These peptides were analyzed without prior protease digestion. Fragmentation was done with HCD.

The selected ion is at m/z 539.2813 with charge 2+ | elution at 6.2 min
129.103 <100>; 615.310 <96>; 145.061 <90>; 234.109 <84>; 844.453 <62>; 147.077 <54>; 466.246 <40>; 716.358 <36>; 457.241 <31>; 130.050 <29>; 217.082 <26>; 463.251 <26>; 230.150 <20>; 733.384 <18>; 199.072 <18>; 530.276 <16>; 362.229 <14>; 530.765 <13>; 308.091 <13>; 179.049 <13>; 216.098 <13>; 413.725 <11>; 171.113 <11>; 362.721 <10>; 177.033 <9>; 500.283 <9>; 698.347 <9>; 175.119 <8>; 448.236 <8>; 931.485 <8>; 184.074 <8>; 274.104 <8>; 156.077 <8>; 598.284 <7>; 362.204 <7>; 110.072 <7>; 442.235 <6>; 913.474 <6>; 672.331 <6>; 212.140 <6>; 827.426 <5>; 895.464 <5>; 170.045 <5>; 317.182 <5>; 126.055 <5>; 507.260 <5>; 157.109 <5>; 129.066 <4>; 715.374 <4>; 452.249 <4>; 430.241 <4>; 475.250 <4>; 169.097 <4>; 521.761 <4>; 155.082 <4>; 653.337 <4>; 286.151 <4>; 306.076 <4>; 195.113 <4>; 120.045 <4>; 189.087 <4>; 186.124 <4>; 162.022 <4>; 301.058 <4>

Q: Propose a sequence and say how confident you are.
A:
1) RETLDTKSQ: 99%

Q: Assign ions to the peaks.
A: 129.07 y1-H2O | 130.05 y1-NH3 | 147.08 y1 | 212.14 internal-TK-H2O | 216.10 y2-H2O | 217.08 y2-NH3 | 230.15 internal-TK | 234.11 y2 | 286.15 b2 | 317.18 internal-TKS | 362.20 y3 | 413.73 b7-H2O(2+) | 457.24 b8-H2O(2+) | 463.25 y4 | 466.25 b8(2+) | 500.28 b4 | 530.28 precursor-H2O(2+) | 530.77 precursor-NH3(2+) | 598.28 b5-NH3 | 615.31 b5 | 698.35 b6-H2O | 716.36 b6 | 827.43 b7-NH3 | 844.45 b7 | 913.47 b8-H2O | 931.49 b8